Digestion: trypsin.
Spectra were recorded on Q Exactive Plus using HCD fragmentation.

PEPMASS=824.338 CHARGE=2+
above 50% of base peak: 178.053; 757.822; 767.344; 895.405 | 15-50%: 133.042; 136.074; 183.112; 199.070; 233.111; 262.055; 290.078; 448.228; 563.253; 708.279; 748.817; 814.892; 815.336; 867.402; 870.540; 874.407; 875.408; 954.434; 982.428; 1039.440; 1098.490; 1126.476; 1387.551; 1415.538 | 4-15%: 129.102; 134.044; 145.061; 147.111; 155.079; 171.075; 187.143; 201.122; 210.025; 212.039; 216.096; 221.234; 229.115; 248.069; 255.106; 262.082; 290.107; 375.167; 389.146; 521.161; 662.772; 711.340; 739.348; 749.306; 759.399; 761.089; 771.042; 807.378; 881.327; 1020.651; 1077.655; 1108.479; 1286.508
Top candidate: AGYRDGFGASGSC[+57.0215]EVD - almost certain, 99%
PTMs: carbamidomethylation on C13
Formula: C67H98N20O27S
Calculated mass: 1646.6631 Da
Bond coverage: 10 of 15
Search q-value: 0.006
Specificity: one end was not made by the enzyme
Peak identities: 133.042 [imm C(cam)] | 134.044 [y1] | 136.074 [imm Y] | 145.061 [int SG] | 201.122 [int EV-CO] | 216.096 [int GAS] | 229.115 [int EV] | 233.111 [y2] | 248.069 [int SC[+57.0215]] | 262.082 [int C[+57.0215]E-CO] | 290.078 [int C[+57.0215]E] | 389.146 [int C[+57.0215]EV] | 448.228 [b4] | 563.253 [b5] | 708.279 [b14++] | 739.348 [a7] | 748.817 [b15-H2O++] | 749.306 [b15-NH3++] | 757.822 [b15++] | 767.344 [b7] | 815.336 [prec-H2O++] | 867.402 [a9] | 881.327 [y9] | 895.405 [b9] | 954.434 [a10] | 982.428 [b10] | 1039.440 [b11] | 1098.490 [a12] | 1108.479 [b12-H2O] | 1126.476 [b12] | 1286.508 [b13] | 1387.551 [a14] | 1415.538 [b14]